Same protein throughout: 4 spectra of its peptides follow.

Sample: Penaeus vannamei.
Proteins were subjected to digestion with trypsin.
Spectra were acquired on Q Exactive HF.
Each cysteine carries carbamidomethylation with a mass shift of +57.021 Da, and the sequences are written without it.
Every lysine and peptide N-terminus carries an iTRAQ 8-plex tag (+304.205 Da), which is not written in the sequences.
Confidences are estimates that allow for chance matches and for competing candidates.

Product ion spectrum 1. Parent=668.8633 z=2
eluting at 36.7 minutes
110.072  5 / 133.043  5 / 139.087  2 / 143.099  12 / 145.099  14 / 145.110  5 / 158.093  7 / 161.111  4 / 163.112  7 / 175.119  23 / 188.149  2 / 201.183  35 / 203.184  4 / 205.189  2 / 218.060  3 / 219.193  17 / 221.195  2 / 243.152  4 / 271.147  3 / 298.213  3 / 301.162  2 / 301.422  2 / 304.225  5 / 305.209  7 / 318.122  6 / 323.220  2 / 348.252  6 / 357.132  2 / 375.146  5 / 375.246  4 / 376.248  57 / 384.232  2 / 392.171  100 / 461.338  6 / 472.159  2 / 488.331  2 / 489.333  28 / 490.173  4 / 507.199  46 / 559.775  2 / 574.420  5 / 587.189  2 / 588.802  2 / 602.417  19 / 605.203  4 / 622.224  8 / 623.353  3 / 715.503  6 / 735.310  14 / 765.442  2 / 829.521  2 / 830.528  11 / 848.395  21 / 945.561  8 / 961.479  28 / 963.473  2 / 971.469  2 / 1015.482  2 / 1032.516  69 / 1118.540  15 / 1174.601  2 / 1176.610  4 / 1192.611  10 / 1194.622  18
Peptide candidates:
#1 ALLIDDGCR - high, 99%
Annotated peaks: C(cam) immonium (133.043); y1-NH3 (158.093); y1 (175.119); GC internal (218.060); y2-NH3 (318.122); a1 (348.252); y3-NH3 (375.146); b1 (376.248); y3 (392.171); a2 (461.338); b2 (489.333); y4-NH3 (490.173); y4 (507.199); a3 (574.420); b3 (602.417); y5-NH3 (605.203); y5 (622.224); b4 (715.503); y6 (735.310); b5 (830.528); y7 (848.395); b6 (945.561); y8 (961.479)

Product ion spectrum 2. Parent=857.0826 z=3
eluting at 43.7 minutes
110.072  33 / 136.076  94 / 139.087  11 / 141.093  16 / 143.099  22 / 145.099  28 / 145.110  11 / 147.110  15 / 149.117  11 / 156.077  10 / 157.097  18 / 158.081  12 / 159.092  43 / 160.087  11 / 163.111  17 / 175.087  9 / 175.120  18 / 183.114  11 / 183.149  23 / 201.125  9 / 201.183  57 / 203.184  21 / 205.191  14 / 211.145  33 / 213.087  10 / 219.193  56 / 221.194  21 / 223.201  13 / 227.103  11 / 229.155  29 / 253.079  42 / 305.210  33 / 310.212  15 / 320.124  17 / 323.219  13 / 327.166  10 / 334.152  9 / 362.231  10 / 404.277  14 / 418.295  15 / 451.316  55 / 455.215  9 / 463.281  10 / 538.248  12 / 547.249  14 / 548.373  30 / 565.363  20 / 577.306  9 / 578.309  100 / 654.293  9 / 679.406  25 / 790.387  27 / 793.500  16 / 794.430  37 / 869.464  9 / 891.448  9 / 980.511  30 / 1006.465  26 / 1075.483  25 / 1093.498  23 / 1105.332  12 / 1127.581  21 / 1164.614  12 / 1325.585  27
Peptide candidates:
#1 GTDPDTDSYSVFWDNNK - high, 99%
Annotated peaks: Y immonium (136.076); W immonium (159.092); DP internal (213.087); FW internal (334.152); b1 (362.231); y1 (451.316); b2 (463.281); y2 (565.363); b3 (578.309); y3 (679.406); b5 (790.387); y4 (794.430); b6 (891.448); y5 (980.511); b7 (1006.465); b8-H2O (1075.483); b8 (1093.498); y6 (1127.581); b10-H2O (1325.585)

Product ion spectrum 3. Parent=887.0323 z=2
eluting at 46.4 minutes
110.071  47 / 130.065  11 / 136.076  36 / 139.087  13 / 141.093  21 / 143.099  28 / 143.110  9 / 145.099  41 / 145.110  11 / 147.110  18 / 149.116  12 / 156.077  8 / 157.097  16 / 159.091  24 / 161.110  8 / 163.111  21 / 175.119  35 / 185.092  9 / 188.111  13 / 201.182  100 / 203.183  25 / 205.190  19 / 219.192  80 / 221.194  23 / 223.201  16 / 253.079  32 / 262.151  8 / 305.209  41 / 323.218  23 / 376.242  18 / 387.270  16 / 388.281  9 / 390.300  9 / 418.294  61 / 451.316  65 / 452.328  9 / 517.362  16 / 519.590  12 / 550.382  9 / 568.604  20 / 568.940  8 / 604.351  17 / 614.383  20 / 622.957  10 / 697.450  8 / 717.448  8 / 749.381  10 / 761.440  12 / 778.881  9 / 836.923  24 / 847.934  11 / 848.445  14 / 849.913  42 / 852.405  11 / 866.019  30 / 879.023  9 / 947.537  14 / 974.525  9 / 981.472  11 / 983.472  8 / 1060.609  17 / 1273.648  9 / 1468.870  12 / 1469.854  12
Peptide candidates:
#1 IVEDSVLVYK - high, 99%
Annotated peaks: Y immonium (136.076); intact tag (305.209); a1 (390.300); b1 (418.294); y1 (451.316); b2 (517.362); y2 (614.383); b4 (761.440); b6 (947.537); b7 (1060.609)

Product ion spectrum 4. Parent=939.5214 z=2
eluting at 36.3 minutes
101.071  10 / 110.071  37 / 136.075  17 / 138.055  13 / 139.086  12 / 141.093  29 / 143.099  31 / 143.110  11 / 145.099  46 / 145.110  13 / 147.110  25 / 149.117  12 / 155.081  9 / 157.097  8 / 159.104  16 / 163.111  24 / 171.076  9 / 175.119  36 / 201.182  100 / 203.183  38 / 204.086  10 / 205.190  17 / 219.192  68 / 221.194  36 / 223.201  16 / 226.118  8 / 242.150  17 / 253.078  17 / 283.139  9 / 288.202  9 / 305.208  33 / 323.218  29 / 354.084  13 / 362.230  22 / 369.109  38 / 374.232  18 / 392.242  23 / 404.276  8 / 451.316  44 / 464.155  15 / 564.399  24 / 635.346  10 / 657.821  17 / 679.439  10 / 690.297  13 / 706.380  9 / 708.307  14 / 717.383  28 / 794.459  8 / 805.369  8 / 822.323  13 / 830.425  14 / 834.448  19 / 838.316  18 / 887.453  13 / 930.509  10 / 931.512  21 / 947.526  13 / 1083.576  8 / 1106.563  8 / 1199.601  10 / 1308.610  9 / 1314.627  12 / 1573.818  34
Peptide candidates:
#1 SWGAQLHDDLK - high, 99%
Annotated peaks: Q immonium (101.071); H immonium (110.071); b1 (392.242); y1 (451.316); y2 (564.399); b3 (635.346); b9^2 (657.821); y3 (679.439); b4 (706.380); y4 (794.459); b5 (834.448); p-H2O^2 (930.509); y5 (931.512); b6 (947.526); b8 (1199.601); b9 (1314.627)

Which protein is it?
nicotinamidase (C7M84_000007, A0A423TXX2).

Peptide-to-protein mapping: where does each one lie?
SWGAQLHDDLK (199-209), IVEDSVLVYK (210-219), GTDPDTDSYSVFWDNNK (220-236), ALLIDDGCR (279-287).

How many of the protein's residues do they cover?
47 of 342 residues, which is 14%.